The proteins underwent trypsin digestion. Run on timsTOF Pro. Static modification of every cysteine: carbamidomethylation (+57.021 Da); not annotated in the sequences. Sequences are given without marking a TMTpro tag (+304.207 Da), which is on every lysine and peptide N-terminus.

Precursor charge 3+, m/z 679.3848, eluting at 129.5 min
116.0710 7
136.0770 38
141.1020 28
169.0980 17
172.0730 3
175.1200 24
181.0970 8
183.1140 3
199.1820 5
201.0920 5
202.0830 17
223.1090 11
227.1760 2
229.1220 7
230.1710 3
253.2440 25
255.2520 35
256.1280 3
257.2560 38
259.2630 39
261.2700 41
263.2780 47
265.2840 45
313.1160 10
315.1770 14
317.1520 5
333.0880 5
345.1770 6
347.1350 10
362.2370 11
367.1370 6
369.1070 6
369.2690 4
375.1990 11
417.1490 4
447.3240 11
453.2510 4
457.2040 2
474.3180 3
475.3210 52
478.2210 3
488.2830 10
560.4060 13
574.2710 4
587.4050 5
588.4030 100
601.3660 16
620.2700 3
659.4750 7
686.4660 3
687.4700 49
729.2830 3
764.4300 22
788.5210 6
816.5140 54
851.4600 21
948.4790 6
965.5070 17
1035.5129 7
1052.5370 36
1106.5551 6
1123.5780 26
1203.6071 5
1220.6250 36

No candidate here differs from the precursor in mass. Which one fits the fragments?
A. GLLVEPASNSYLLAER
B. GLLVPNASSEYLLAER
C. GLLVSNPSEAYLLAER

GLLVEPASNSYLLAER, candidate A.

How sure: high, 99%
Fragment annotation: {"immonium Y": 136.08, "internal-PA-CO": 141.10, "internal-PA": 169.10, "y1": 175.12, "internal-LL-CO": 199.18, "internal-SN": 202.08, "internal-LL": 227.18, "internal-PAS": 256.13, "b1": 362.24, "y3": 375.20, "a2": 447.32, "internal-PASNS": 457.20, "b2": 475.32, "y4": 488.28, "a3": 560.41, "b3": 588.40, "y5": 601.37, "internal-PASNSY": 620.27, "a4": 659.48, "b4": 687.47, "y6": 764.43, "a5": 788.52, "b5": 816.51, "y7": 851.46, "y8-NH3": 948.48, "y8": 965.51, "y9-NH3": 1035.51, "y9": 1052.54, "y10-NH3": 1106.56, "y10": 1123.58, "y11-NH3": 1203.61, "y11": 1220.63}